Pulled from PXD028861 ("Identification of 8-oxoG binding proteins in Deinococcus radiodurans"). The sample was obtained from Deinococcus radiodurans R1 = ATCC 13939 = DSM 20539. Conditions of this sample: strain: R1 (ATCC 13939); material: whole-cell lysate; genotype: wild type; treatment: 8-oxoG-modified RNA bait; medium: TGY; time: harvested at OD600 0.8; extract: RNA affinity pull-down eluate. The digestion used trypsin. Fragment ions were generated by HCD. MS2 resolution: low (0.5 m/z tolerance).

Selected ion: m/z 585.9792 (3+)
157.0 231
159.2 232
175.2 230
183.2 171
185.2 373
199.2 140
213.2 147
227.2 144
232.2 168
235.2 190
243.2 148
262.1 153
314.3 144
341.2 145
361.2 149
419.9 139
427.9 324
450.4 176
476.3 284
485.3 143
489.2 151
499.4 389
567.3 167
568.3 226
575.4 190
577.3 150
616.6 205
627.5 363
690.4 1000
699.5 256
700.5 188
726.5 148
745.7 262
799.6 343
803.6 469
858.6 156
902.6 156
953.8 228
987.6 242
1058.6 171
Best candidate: VGDKVQVQVIDVDEGR - 99%
PTMs: none; Error: -0.3 ppm; Matched intensity: 43%; Backbone bonds with an ion: 11 of 15; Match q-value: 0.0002; Protein: Small ribosomal subunit protein bS1 (DR_1983, Q9RSY6); Location: 343-358; Organism: Deinococcus radiodurans; Measured neutral mass: 1754.916 Da
Fragment matches:
157.0 231 [unknown]
159.2 232 [unknown]
175.2 230 [y1]
183.2 171 [unknown]
185.2 373 [unknown]
199.2 140 [unknown]
213.2 147 [unknown]
227.2 144 [unknown]
232.2 168 [y2]
235.2 190 [unknown]
243.2 148 [unknown]
262.1 153 [unknown]
314.3 144 [b6++]
341.2 145 [unknown]
361.2 149 [y3]
419.9 139 [unknown]
427.9 324 [b8++]
450.4 176 [unknown]
476.3 284 [y4]
485.3 143 [unknown]
489.2 151 [unknown]
499.4 389 [b5]
567.3 167 [unknown]
568.3 226 [unknown]
575.4 190 [y5]
577.3 150 [unknown]
616.6 205 [unknown]
627.5 363 [b6]
690.4 1000 [y6]
699.5 256 [unknown]
700.5 188 [unknown]
726.5 148 [b7]
745.7 262 [unknown]
799.6 343 [unknown]
803.6 469 [y7]
858.6 156 [unknown]
902.6 156 [y8]
953.8 228 [unknown]
987.6 242 [unknown]
1058.6 171 [unknown]